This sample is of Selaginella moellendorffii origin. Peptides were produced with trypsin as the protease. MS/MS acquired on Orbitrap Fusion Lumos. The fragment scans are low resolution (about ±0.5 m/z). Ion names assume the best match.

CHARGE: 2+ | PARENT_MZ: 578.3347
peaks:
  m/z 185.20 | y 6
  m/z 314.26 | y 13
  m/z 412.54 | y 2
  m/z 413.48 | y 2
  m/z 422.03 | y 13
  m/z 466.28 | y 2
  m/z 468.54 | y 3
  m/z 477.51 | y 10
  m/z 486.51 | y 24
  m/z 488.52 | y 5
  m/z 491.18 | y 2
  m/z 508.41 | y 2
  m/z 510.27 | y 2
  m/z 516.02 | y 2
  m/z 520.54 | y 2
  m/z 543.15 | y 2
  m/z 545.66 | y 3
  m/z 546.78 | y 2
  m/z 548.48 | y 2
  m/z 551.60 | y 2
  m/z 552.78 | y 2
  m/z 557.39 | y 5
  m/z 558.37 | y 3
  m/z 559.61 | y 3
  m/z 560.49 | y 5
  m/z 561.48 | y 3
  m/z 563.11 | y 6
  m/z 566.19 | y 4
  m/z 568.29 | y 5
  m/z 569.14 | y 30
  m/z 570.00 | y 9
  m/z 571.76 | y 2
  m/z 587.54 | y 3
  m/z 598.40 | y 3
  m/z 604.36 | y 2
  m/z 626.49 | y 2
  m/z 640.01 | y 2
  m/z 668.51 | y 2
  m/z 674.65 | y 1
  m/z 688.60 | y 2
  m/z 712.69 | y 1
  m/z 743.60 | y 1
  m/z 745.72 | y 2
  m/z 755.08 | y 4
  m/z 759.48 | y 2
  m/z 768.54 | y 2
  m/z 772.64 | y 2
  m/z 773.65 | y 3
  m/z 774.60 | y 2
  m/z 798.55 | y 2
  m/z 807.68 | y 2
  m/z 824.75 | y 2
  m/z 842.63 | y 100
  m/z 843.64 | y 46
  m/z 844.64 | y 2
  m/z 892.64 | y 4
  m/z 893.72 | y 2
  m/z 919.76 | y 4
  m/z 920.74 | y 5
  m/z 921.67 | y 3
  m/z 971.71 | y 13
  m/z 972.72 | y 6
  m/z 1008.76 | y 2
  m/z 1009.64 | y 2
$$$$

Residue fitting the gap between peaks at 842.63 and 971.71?
Gap of 129.08 observed, consistent with residue mass 129.04 for glutamate (E).

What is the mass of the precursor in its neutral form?
(m/z − 1.00728) × 2 = 1154.655 Da.

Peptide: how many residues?
11 residues long.

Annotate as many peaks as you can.
488.52  y4
587.54  y5
745.72  y7
842.63  y8
422.03  y8++
971.71  y9
486.51  y9++
185.20  b2
314.26  b3
468.54  b5
1009.64  b10
477.51  y9-H2O++
843.64  y8 13C
972.72  y9 13C

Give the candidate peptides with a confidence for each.
1) ALEPGTVEVLK, 99%

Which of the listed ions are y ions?
y4, y5, y7, y8 and y9.

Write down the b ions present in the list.
b2, b3, b5 and b10.

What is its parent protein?
CASTOR/POLLUX/SYM8 ion channel conserved domain-containing protein (SELMODRAFT_86132, D8R678), residues 333 to 343 (other genes whose proteins hold it: 1).